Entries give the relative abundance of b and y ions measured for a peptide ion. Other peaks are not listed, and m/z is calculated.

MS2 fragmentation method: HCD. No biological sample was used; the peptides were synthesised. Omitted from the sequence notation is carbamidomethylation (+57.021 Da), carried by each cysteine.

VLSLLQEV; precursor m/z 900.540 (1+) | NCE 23
[
118.086 | 7 (y1)
375.187 | 46 (y3)
413.276 | 39 (b4)
488.271 | 33 (y4)
526.360 | 58 (b5)
601.356 | 10 (y5)
654.419 | 64 (b6)
688.388 | 19 (y6)
783.461 | 100 (b7)
]

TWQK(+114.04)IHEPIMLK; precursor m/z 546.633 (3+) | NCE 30
[
147.113 | 39 (y1)
260.197 | 23 (y2)
288.134 | 59 (b2)
301.191 | 5 (y5^2+)
391.237 | 15 (y3)
416.193 | 5 (b3)
434.241 | 11 (y7^2+)
454.741 | 4 (b6^2+)
490.784 | 10 (y8^2+)
519.262 | 5 (b7^2+)
601.374 | 41 (y5)
611.852 | 47 (y9^2+)
624.330 | 5 (b9^2+)
675.882 | 100 (y10^2+)
689.850 | 7 (b10^2+)
730.417 | 16 (y6)
768.921 | 30 (y11^2+)
867.476 | 20 (y7)
980.560 | 11 (y8)
]

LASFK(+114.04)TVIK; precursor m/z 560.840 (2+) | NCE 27
[
147.113 | 19 (y1)
185.128 | 36 (b2)
260.197 | 9 (y2)
272.160 | 7 (b3)
359.265 | 3 (y3)
425.263 | 7 (y6^2+)
460.313 | 11 (y4)
468.779 | 35 (y7^2+)
504.298 | 16 (y8^2+)
661.367 | 3 (b5)
702.451 | 26 (y5)
849.519 | 21 (y6)
861.483 | 7 (b7)
936.551 | 100 (y7)
974.567 | 7 (b8)
1007.588 | 27 (y8)
]

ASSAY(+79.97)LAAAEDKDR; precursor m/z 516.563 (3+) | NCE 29
[
159.076 | 33 (b2)
175.119 | 15 (y1)
246.108 | 2 (b3)
267.138 | 7 (y4^2+)
290.146 | 2 (y2)
331.659 | 1 (y5^2+)
367.177 | 14 (y6^2+)
402.696 | 19 (y7^2+)
418.241 | 11 (y3)
438.215 | 22 (y8^2+)
494.757 | 29 (y9^2+)
533.268 | 16 (y4)
616.271 | 76 (y10^2+)
651.790 | 69 (y11^2+)
662.310 | 24 (y5)
673.259 | 5 (b6)
695.306 | 100 (y12^2+)
733.348 | 36 (y6)
738.822 | 30 (y13^2+)
744.296 | 8 (b7)
804.385 | 41 (y7)
875.422 | 33 (y8)
988.506 | 13 (y9)
1231.535 | 4 (y10)
]

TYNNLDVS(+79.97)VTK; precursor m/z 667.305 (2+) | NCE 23
[
147.113 | 11 (y1)
248.160 | 21 (y2)
265.118 | 80 (b2)
347.229 | 6 (y3)
379.161 | 16 (b3)
493.204 | 17 (b4)
514.227 | 36 (y4)
535.250 | 22 (y9^2+)
606.288 | 24 (b5)
613.296 | 15 (y5)
616.782 | 17 (y10^2+)
721.315 | 10 (b6)
728.323 | 64 (y6)
820.384 | 5 (b7)
841.407 | 33 (y7)
955.450 | 35 (y8)
1069.493 | 100 (y9)
]

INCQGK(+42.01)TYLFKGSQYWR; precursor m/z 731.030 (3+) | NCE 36
[
175.119 | 21 (y1)
228.134 | 36 (b2)
361.198 | 7 (y2)
388.165 | 5 (b3)
462.738 | 11 (y7^2+)
524.262 | 6 (y3)
536.272 | 11 (y8^2+)
592.814 | 5 (y9^2+)
652.320 | 6 (y4)
674.346 | 5 (y10^2+)
724.870 | 16 (y11^2+)
739.352 | 13 (y5)
796.374 | 100 (y6)
838.433 | 37 (y13^2+)
902.462 | 5 (y14^2+)
924.469 | 63 (y7)
982.478 | 6 (y15^2+)
1039.499 | 6 (y16^2+)
1071.537 | 86 (y8)
1184.621 | 41 (y9)
1347.684 | 30 (y10)
1448.732 | 22 (y11)
1675.859 | 4 (y13)
]